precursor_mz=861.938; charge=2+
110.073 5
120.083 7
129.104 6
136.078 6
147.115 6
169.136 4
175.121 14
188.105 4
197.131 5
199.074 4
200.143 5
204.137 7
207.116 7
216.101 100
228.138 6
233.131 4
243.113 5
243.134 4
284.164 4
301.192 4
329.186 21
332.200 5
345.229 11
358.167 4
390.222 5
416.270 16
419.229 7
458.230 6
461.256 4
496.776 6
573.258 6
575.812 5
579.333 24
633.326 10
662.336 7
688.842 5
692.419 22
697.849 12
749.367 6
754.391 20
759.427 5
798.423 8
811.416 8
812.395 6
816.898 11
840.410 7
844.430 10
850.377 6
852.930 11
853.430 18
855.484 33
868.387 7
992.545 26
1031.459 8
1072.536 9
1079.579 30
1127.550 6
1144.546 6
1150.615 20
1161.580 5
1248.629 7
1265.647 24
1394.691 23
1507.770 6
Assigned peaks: b2 = 216.101; y7 = 855.484; y9 = 1079.579; y8 = 992.545; y11 = 1265.647; y5 = 579.333; y12 = 1394.691; y6 = 692.419; b3 = 329.186; y13++ = 754.391; y10 = 1150.615; parent-NH3++ = 853.430; y4 = 416.270; y1 = 175.121; y12++ = 697.849; parent-H2O++ = 852.930; y3 = 345.229; y11++ = 633.326; b9 = 1031.459; y14++ = 811.416; b8 = 868.387; y11-NH3 = 1248.629; b4 = 458.230; NI internal = 228.138; b10 = 1144.546; y8++ = 496.776; imm(Y) = 136.078; b5 = 573.258; y13 = 1507.770; b8-H2O = 850.377; y10++ = 575.812; NI-CO internal = 200.143; y12-H2O++ = 688.842; imm(H) = 110.073; IED internal = 358.167; b2-NH3 = 199.074; a2 = 188.105; a3 = 301.192
Peptide call: TNIEDASHYLYAGLR - 99%
Modified residues: none
Calculated monoisotopic mass: 1721.8373 Da
Share of listed intensity explained: 78%
Observed mass: 1721.861 Da
Stretches of unproven order: G13-L14

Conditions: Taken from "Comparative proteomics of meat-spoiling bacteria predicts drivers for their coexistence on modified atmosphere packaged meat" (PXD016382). Conditions of this sample: material: bacterial cells; medium: meat simulation medium; time: exponential growth phase. Proteolysis: trypsin. Instrument and fragmentation method: Q Exactive HF-X, HCD.